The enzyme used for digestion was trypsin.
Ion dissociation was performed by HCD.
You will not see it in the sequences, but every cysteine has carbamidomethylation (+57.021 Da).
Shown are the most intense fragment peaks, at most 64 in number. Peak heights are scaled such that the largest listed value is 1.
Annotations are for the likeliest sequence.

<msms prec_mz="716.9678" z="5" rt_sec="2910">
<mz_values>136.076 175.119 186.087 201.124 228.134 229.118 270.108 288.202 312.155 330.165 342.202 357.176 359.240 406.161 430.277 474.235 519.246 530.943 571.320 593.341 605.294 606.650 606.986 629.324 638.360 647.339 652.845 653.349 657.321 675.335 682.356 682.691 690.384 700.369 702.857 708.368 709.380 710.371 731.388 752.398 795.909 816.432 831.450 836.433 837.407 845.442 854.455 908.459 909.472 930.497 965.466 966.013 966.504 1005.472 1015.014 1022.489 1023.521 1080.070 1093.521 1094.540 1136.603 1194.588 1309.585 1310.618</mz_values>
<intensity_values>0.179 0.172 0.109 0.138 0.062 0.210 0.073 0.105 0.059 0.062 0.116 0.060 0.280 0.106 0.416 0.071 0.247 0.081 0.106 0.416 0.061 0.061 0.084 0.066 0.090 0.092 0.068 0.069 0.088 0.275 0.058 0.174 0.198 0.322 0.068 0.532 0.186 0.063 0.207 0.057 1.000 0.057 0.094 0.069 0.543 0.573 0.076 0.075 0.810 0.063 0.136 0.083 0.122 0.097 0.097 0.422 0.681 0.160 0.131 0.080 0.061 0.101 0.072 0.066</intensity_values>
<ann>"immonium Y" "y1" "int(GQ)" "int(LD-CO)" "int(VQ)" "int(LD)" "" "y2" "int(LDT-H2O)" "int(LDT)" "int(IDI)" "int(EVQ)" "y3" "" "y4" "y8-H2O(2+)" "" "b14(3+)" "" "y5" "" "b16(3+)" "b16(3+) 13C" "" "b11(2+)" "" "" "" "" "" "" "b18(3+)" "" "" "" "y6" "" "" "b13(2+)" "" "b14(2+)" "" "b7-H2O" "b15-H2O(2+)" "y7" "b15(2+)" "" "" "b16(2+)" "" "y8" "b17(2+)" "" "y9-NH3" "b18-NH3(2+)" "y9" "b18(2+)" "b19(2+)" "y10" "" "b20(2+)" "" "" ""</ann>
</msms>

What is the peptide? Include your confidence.
ADSYRKKVVLDGEEVQIDILDTAGQEDYAAIR (confidence 99%)